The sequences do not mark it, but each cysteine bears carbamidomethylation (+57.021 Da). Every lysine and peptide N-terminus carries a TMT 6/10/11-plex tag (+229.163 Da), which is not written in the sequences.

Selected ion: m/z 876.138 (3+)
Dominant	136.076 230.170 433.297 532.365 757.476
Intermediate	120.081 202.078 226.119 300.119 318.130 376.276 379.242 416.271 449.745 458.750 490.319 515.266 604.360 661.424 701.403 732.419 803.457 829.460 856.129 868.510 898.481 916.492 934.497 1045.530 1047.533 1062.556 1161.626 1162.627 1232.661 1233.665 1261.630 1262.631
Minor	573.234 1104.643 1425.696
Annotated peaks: y1 +K (376.276); y2 +G (433.297); y3 +V (532.365); y5 +PQ (757.476); y5^2+ (379.242); b2 +VS (416.271); b5 +PST (701.403); b6 +Q (829.460); b7 +S (916.492); b8 +M (1047.533); b10 +VD (1261.630); y6-NH3 (868.510); b7-H2O (898.481); int. QP (226.119); imm(F) (120.081); imm(Y) (136.076); tag ion (230.170); b10 iso1 (1262.631)
Likeliest peptide: VSPSTQSMVDYVFAQPQVGK - near certain, 99%
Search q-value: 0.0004
From protein: GNAT family N-acetyltransferase (EU348_10545, A0A411DMJ9)
Residues: 719-738
Observed mass: 2625.392 Da
Peptide ends: one end was not made by the enzyme

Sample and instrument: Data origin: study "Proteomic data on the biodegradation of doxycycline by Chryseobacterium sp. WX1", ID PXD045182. The origin of the sample is Chryseobacterium sp. P567. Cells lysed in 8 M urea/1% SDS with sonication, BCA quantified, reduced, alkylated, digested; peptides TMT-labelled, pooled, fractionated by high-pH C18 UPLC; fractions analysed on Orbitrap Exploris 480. Experimental condition: strain: WX1; material: cells; time: 24 h; medium: doxycycline degradation medium. The sample was digested using trypsin. Fragmentation by HCD; spectra measured on Orbitrap Exploris 480.